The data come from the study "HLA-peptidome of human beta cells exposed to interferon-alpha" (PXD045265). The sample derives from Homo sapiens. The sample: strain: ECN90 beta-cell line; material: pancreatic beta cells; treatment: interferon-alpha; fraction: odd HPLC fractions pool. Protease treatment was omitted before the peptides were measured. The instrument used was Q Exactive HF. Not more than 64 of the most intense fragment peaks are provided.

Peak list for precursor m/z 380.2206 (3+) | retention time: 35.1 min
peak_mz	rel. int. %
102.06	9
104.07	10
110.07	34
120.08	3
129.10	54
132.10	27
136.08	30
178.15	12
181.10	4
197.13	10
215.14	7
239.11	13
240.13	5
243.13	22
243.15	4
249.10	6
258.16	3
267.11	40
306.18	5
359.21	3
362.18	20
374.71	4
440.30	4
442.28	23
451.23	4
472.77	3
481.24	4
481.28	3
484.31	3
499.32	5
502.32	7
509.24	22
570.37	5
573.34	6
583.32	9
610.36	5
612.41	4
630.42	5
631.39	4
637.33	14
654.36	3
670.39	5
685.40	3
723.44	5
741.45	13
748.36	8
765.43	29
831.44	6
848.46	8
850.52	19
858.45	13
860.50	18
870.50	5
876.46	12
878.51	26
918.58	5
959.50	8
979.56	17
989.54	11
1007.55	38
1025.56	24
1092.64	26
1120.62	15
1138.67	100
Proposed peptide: HELEKKIEL
Confidence: confident
Mods: none | Calculated mass: 1137.6394 Da | Backbone bonds with an ion: 6 of 8 | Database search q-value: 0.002 | Species: Homo sapiens | Precursor neutral mass: 1137.640 Da | Order not fixed by the main ion series: H1-E2, L3-E4
Peaks accounted for: 102.06 -> E immonium | 110.07 -> H immonium | 132.10 -> y1 | 239.11 -> a2 | 243.13 -> y2-H2O | 243.15 -> y4-NH3²⁺ | 249.10 -> b2-H2O | 267.11 -> b2 | 362.18 -> b3-H2O | 481.24 -> a4 | 484.31 -> y4-H2O | 499.32 -> int LEKK | 502.32 -> y4 | 509.24 -> b4 | 612.41 -> y5-H2O | 630.42 -> y5 | 637.33 -> b5 | 741.45 -> y6-H2O | 765.43 -> b6 | 850.52 -> a7 | 860.50 -> b7-H2O | 878.51 -> b7 | 979.56 -> a8 | 989.54 -> b8-H2O | 1007.55 -> b8